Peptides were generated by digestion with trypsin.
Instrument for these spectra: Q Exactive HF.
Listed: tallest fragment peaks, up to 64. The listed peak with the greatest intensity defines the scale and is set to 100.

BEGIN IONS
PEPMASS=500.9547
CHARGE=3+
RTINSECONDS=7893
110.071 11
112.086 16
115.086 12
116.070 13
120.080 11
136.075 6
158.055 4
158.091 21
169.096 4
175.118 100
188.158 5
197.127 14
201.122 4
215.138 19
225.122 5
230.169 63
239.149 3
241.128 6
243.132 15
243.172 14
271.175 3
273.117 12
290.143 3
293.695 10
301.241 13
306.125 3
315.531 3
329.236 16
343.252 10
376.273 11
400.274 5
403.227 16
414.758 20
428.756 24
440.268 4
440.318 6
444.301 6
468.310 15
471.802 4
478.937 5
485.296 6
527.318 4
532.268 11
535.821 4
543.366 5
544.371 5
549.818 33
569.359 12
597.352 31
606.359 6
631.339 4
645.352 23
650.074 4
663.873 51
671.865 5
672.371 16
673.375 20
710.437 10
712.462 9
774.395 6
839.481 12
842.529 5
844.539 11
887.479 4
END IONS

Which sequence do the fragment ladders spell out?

Precursor m/z 500.9547 at 3+ works out to 1499.842 Da neutral mass.

y series (read from the C-terminus; start 19.018, water plus a proton):
y1 175.118: +156.100 = R
y2 290.143: +115.025 = D
y3 403.227: +113.084 = L/I
y4 532.268: +129.041 = E
y5 645.352: +113.084 = L/I
y6 774.395: +129.043 = E
y7 887.479: +113.084 = L/I
Subtract the last y ion from the whole peptide (MH+): 613.37 = an unread stretch

That gives [613.37]LELELDR; these steps do not settle the rest. Mass does not tell L from I, so L stands for either.

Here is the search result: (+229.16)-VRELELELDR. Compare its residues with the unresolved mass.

613.37 = (+229.16)-VRE (calculated 613.375)
Total: 1499.851 Da calculated, 1499.842 Da from the precursor.

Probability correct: 0.99
Peak annotations: {"175.118": "y1", "290.143": "y2", "403.227": "y3", "532.268": "y4", "645.352": "y5", "774.395": "y6", "887.479": "y7", "329.236": "b1", "243.172": "b2++", "428.756": "b5++", "485.296": "b6++", "549.818": "b7++", "606.359": "b8++", "663.873": "b9++", "158.091": "y1-NH3", "273.117": "y2-NH3", "468.310": "b2-NH3", "597.352": "b3-NH3", "710.437": "b4-NH3", "839.481": "b5-NH3", "301.241": "a1", "215.138": "EL-CO internal", "225.122": "EL-H2O internal", "243.132": "EL internal", "112.086": "Imm-R-NH3", "230.169": "intact tag"}